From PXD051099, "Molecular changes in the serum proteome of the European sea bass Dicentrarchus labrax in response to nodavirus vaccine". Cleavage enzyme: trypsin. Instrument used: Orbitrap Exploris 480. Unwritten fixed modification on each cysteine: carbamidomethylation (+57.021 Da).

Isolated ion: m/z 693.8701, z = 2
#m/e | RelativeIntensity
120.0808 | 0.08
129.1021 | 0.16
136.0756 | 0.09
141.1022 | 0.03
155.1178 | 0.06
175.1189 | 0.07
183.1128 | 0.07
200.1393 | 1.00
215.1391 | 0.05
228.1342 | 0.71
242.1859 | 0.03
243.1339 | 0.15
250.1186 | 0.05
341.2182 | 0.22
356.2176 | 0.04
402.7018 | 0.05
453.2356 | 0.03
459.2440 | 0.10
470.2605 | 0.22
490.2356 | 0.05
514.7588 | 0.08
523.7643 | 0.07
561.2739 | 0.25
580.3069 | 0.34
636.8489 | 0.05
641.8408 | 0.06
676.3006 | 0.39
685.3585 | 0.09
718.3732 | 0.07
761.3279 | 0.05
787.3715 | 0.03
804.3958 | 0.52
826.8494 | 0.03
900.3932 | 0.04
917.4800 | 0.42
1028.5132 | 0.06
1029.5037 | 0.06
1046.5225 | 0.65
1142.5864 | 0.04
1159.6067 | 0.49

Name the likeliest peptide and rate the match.
NIIEIKDANSNR, probability 99%

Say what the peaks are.
175.1189 (y1) | 490.2356 (y4) | 561.2739 (y5) | 676.3006 (y6) | 804.3958 (y7) | 402.7018 (y7 2+) | 917.4800 (y8) | 459.2440 (y8 2+) | 1046.5225 (y9) | 523.7643 (y9 2+) | 1159.6067 (y10) | 580.3069 (y10 2+) | 636.8489 (y11 2+) | 228.1342 (b2) | 341.2182 (b3) | 470.2605 (b4) | 787.3715 (y7-NH3) | 1028.5132 (y9-H2O) | 1029.5037 (y9-NH3) | 514.7588 (y9-H2O 2+) | 1142.5864 (y10-NH3) | 453.2356 (b4-NH3) | 200.1393 (a2) | 685.3585 (prec-NH3 2+) | 215.1391 (internal IE-CO) | 242.1859 (internal IK) | 243.1339 (internal IE) | 356.2176 (internal IIE)

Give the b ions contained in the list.
b2, b3 and b4.

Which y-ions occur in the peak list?
y1, y4, y5, y6, y7, y8, y9, y10 and y11.

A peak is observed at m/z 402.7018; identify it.
m/z 402.7018 is due to y7 2+, that is, the last 7 residues (KDANSNR), charge 2+.

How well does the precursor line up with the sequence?
Against the calculated m/z of 693.8704, the error is -0.5 ppm.